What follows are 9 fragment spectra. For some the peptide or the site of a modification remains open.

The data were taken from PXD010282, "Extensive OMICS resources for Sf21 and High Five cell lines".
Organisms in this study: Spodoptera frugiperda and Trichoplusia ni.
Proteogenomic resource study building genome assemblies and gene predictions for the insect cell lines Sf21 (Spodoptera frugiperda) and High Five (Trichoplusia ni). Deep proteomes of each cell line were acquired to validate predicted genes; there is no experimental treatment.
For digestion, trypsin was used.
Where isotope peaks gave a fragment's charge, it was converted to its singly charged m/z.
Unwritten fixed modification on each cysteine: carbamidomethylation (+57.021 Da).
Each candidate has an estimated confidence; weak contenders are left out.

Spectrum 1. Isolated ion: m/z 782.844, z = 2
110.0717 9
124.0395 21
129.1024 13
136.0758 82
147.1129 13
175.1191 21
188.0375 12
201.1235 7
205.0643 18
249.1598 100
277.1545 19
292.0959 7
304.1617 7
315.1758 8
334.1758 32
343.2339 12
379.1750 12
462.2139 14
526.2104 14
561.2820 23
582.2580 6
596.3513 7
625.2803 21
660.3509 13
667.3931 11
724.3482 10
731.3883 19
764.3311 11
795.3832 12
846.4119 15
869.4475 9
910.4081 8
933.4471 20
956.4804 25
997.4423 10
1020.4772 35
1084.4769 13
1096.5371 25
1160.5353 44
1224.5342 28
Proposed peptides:
1. YIGM[Oxidation]SSDAVVMGM[Dioxidation]R | uncertain
2. YIGM[Oxidation]SSDAVVM[Dioxidation]GMR | uncertain
Too few site-determining ions to place the modification firmly.
Peak labels (top candidate):
136.0758 → Imm-Y
175.1191 → y1
205.0643 → int GM[Oxidation]
249.1598 → a2
277.1545 → b2
292.0959 → int GM[Oxidation]S
334.1758 → b3
526.2104 → y4
625.2803 → y5
724.3482 → y6
795.3832 → y7
910.4081 → y8
997.4423 → y9
1084.4769 → y10
1224.5342 → y12-CH4SO

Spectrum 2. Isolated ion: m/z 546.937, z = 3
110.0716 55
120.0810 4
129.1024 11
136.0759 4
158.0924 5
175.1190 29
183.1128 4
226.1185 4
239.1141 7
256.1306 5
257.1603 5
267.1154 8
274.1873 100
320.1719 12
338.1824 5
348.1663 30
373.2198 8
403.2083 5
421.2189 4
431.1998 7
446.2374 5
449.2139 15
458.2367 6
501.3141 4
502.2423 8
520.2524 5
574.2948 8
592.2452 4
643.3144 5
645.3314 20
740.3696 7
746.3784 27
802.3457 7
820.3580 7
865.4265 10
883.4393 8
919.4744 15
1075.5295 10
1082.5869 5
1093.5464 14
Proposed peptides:
1. SSVSGTAEPQHVAPDR at M+1 | uncertain
Peak labels:
110.0716 → Imm-H
158.0924 → y1-NH3
175.1190 → y1
256.1306 → b3-H2O
403.2083 → y7-NH3++
458.2367 → y4
919.4744 → y8

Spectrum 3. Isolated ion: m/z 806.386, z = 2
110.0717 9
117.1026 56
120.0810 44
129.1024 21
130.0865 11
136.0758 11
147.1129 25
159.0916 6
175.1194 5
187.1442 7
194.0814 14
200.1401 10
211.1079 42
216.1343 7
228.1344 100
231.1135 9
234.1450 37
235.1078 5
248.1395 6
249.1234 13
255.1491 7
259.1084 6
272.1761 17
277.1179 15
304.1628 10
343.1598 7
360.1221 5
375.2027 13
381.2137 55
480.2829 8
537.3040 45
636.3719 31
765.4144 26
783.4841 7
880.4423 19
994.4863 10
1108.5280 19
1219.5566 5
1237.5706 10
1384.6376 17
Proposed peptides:
1. VQFENNN[Deamidated]EVGVFSK | secure
Peak labels:
120.0810 → Imm-F
129.1024 → y1-H2O
130.0865 → y1-NH3
147.1129 → y1
200.1401 → a2
211.1079 → b2-NH3
216.1343 → y2-H2O
228.1344 → b2
234.1450 → y2
235.1078 → int FS
249.1234 → int FE-CO
259.1084 → int FE-H2O
277.1179 → int FE
375.2027 → b3
381.2137 → y3
480.2829 → y4
537.3040 → y5
636.3719 → y6
765.4144 → y7
880.4423 → y8
994.4863 → y9
1108.5280 → y10
1219.5566 → y11-H2O
1237.5706 → y11
1384.6376 → y12

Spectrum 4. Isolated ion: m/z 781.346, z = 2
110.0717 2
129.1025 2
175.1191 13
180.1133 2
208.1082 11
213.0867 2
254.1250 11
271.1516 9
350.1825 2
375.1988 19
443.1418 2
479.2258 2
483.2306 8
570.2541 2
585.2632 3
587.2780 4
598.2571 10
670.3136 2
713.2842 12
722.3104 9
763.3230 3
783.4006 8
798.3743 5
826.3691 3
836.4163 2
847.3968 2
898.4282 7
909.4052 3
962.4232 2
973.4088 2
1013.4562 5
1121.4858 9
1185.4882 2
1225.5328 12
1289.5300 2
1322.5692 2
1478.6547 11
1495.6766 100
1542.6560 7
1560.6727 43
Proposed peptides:
1. NRPDDDIM[Oxidation]PDAER at M+2 | secure
Protein match: Protein seele (LOC118279620, A0A2H1VES3)
Peak labels:
175.1191 → y1
254.1250 → b2-NH3
271.1516 → b2
375.1988 → y3
443.1418 → int PDDD
483.2306 → b4
570.2541 → y5-NH3
587.2780 → y5
598.2571 → b5
670.3136 → y6-CH4SO
713.2842 → b6
783.4006 → y7-CH4SO
798.3743 → a7
826.3691 → b7
847.3968 → y7
898.4282 → y8-CH4SO
909.4052 → b8-CH4SO
962.4232 → y8
973.4088 → b8
1013.4562 → y9-CH4SO
1121.4858 → b10-CH4SO
1185.4882 → b10
1225.5328 → y11-CH4SO
1289.5300 → y11

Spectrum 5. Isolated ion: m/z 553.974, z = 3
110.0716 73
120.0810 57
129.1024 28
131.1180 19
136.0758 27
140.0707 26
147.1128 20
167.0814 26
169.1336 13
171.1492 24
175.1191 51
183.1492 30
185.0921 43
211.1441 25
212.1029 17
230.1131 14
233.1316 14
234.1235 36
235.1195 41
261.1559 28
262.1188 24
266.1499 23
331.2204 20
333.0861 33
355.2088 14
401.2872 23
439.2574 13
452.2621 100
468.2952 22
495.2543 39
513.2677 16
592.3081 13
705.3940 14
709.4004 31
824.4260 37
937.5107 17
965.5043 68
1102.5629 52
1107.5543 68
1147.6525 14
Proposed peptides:
1. QTPSVPLLN[Deamidated]GTVPHAK | secure
Protein match: N-terminal methionine N(alpha)-acetyltransferase NatE (LOC118267998, A0A2H1WZ80)
Peak labels:
110.0716 → Imm-H
129.1024 → y1-H2O
147.1128 → y1
212.1029 → b2-H2O
230.1131 → b2
355.2088 → y3
439.2574 → int PLLN[Deamidated]
452.2621 → y4
495.2543 → b5-H2O
513.2677 → b5
592.3081 → b6-H2O
705.3940 → b7-H2O
709.4004 → y7
824.4260 → y8
937.5107 → y9
1147.6525 → y11

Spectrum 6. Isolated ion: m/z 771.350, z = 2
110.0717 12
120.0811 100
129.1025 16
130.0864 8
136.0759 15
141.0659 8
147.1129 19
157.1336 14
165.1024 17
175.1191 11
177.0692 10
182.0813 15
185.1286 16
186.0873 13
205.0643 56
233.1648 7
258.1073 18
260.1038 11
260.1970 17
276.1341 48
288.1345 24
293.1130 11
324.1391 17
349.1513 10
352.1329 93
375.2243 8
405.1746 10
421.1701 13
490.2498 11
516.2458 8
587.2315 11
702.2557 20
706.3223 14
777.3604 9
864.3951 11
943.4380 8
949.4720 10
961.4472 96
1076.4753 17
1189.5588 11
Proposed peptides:
1. M[Oxidation]GFLDPSASEDDLK at M+1 | secure
Peak labels:
120.0811 → Imm-F
129.1025 → y1-H2O
130.0864 → y1-NH3
141.0659 → b2-CH4SO
147.1129 → y1
177.0692 → a2
205.0643 → b2
260.1970 → y2
288.1345 → b3-CH4SO
324.1391 → a3
352.1329 → b3
375.2243 → y3
490.2498 → y4
516.2458 → b5-CH4SO
587.2315 → int PSASED
706.3223 → y6
777.3604 → y7
864.3951 → y8
943.4380 → y9-H2O
961.4472 → y9
1076.4753 → y10
1189.5588 → y11

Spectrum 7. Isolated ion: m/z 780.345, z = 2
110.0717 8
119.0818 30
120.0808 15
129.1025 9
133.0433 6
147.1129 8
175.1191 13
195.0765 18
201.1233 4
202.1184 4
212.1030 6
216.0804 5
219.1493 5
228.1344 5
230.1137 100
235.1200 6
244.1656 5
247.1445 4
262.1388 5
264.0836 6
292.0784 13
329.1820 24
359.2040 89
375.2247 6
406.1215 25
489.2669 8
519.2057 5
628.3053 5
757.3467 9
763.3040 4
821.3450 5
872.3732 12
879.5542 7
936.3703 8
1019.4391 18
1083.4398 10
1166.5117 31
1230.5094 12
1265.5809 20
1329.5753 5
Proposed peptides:
1. TQVFFDEM[Oxidation]ADPSR at M+1 | secure
Peak labels:
120.0808 → Imm-F
175.1191 → y1
202.1184 → a2
212.1030 → b2-H2O
219.1493 → int VF-CO
228.1344 → int QV
230.1137 → b2
247.1445 → int VF
329.1820 → b3
359.2040 → y3
628.3053 → y6-CH4SO
757.3467 → y7-CH4SO
821.3450 → y7
872.3732 → y8-CH4SO
936.3703 → y8
1019.4391 → y9-CH4SO
1083.4398 → y9
1166.5117 → y10-CH4SO
1230.5094 → y10
1265.5809 → y11-CH4SO
1329.5753 → y11

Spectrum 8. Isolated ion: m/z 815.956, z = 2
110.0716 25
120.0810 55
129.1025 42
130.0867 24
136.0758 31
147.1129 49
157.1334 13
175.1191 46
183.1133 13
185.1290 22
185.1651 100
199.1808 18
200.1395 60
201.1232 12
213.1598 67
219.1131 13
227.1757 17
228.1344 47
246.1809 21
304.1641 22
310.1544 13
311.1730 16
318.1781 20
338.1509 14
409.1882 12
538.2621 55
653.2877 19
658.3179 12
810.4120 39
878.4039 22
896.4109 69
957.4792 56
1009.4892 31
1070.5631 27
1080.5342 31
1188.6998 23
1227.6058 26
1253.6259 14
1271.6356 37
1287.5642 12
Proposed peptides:
1. RPQELADFLNSLVK at M+1 | probable
Peak labels:
120.0810 → Imm-F
129.1025 → y1-H2O
130.0867 → y1-NH3
147.1129 → y1
246.1809 → y2
810.4120 → b7
957.4792 → b8
1070.5631 → b9
1253.6259 → b11-H2O
1271.6356 → b11

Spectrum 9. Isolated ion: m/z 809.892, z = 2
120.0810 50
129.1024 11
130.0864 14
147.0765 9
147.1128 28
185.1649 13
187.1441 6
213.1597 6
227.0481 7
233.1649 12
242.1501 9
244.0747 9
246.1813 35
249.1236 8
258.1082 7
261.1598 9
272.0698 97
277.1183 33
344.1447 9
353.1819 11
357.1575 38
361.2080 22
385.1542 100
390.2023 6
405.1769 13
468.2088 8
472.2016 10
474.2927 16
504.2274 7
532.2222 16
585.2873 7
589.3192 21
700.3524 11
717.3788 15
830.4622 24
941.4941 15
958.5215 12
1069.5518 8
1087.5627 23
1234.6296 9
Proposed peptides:
1. CQ[Ammonia-loss]LFEQLQDLDVK | favoured
Peak labels:
120.0810 → Imm-F
129.1024 → y1-H2O
130.0864 → y1-NH3
147.1128 → y1
233.1649 → int LF-CO
242.1501 → int QL
244.0747 → a2
246.1813 → y2
249.1236 → int FE-CO
258.1082 → int EQ
261.1598 → int LF
272.0698 → b2
277.1183 → int FE
344.1447 → int DLD
357.1575 → a3
361.2080 → y3
385.1542 → b3
390.2023 → int LFE
405.1769 → int FEQ
472.2016 → int QDLD
474.2927 → y4
504.2274 → a4
532.2222 → b4
589.3192 → y5
700.3524 → y6-NH3
717.3788 → y6
830.4622 → y7
941.4941 → y8-NH3
958.5215 → y8
1069.5518 → y9-H2O
1087.5627 → y9
1234.6296 → y10